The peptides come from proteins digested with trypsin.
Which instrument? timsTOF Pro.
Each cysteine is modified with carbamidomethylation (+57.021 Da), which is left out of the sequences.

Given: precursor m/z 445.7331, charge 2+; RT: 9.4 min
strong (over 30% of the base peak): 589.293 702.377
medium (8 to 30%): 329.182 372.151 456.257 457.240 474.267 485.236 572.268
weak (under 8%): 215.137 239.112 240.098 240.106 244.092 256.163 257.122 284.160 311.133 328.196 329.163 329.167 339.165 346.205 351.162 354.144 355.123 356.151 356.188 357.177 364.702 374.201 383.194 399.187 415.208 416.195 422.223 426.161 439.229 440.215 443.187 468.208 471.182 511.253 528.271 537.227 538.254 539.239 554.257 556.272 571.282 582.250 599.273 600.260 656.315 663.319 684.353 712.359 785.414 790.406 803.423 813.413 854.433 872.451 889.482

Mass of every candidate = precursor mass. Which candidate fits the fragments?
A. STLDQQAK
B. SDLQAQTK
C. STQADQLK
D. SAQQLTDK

Answer: A (STLDQQAK). Series b and y, matched ions: 5 for A, 1 for B, 2 for C and 2 for D.

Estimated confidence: 0.99
Fragment assignments: 215.137 -> TL internal | 244.092 -> DQ internal | 257.122 -> QQ internal | 284.160 -> b3-18 | 328.196 -> y3-18 | 329.182 -> y3-17 | 346.205 -> y3 | 357.177 -> LDQ internal | 372.151 -> DQQ internal | 399.187 -> b4-18 | 443.187 -> DQQA internal | 456.257 -> y4-18 | 457.240 -> y4-17 | 474.267 -> y4 | 485.236 -> LDQQ internal | 571.282 -> y5-18 | 572.268 -> y5-17 | 589.293 -> y5 | 702.377 -> y6 | 785.414 -> y7-18 | 803.423 -> y7